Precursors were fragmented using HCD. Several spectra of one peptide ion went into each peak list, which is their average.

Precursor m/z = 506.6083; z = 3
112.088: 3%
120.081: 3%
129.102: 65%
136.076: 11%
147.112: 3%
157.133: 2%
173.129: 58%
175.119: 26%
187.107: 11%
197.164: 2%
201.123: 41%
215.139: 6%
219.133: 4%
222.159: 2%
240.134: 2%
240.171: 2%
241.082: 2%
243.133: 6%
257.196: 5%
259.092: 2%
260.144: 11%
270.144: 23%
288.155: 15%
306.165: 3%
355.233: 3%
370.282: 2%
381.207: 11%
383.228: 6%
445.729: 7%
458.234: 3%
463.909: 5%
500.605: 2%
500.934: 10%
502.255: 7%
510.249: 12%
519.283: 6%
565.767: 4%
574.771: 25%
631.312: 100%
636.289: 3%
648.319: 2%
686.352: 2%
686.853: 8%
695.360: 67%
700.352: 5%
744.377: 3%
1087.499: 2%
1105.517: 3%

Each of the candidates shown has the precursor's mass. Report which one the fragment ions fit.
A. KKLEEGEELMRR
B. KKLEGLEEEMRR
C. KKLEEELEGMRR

Best fit: C
How many b and y ions does each candidate match? 9 for A, 8 for B and 13 for C.

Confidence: secure, 99%
Fragment annotation: 112.088: Imm-R-NH3; 129.102: b2++; 175.119: y1+; 215.139: internal LE-CO; 240.171: b2-NH3+; 241.082: internal EE-H2O; 243.133: internal LE; 257.196: b2+; 259.092: internal EE; 260.144: y4++; 370.282: b3+; 381.207: y6++; 445.729: y7++; 463.909: y11+++; 500.605: precursor-H2O+++; 500.934: precursor-NH3+++; 502.255: y4-NH3+; 510.249: y8++; 519.283: y4+; 565.767: y9-H2O++; 574.771: y9++; 631.312: y10++; 648.319: y5+; 686.352: y11-H2O++; 686.853: y11-NH3++; 695.360: y11++; 744.377: y6-NH3+